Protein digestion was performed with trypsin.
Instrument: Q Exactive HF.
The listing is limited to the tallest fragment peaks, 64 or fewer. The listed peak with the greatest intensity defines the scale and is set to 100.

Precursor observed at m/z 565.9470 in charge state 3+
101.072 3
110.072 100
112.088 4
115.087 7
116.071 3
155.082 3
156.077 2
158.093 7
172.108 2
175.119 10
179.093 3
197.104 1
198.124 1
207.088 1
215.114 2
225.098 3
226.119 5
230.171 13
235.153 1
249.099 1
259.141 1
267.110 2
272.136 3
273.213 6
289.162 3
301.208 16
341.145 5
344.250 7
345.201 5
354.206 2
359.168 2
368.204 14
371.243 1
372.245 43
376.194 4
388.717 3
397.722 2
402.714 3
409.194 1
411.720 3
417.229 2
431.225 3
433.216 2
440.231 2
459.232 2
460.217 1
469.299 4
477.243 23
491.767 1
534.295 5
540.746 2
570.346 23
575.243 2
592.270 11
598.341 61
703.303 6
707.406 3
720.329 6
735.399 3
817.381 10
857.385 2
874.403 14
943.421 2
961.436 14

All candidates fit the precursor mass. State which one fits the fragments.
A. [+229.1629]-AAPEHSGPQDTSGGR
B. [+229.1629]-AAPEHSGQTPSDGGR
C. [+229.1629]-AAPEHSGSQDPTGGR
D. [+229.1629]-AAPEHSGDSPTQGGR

Answer: A
Matches among the b and y ions: 18 for A, 14 for B, 14 for C and 14 for D.

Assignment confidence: 0.99
Explained peaks: Imm-Q = 101.072, Imm-H = 110.072, Imm-R-NH3 = 112.088, int GP = 155.082, y1-NH3 = 158.093, y1 = 175.119, int HS-CO = 197.104, int PQ-CO = 198.124, int HS-H2O = 207.088, y2-NH3 = 215.114, int HS = 225.098, int PQ = 226.119, tag ion = 230.171, int EH-H2O = 249.099, int EH = 267.110, y3-NH3 = 272.136, a1 = 273.213, y3 = 289.162, b1 = 301.208, int PQD = 341.145, a2 = 344.250, y4-NH3 = 359.168, b5++ = 368.204, b2 = 372.245, y4 = 376.194, b6-H2O++ = 402.714, y8++ = 409.194, b6++ = 411.720, b7-H2O++ = 431.225, b7++ = 440.231, y5-H2O = 459.232, y5-NH3 = 460.217, b3 = 469.299, y5 = 477.243, y11-H2O++ = 540.746, a4 = 570.346, y6-NH3 = 575.243, y6 = 592.270, b4 = 598.341, y7-NH3 = 703.303, a5 = 707.406, y7 = 720.329, b5 = 735.399, y8 = 817.381, y9 = 874.403, y10-H2O = 943.421, y10 = 961.436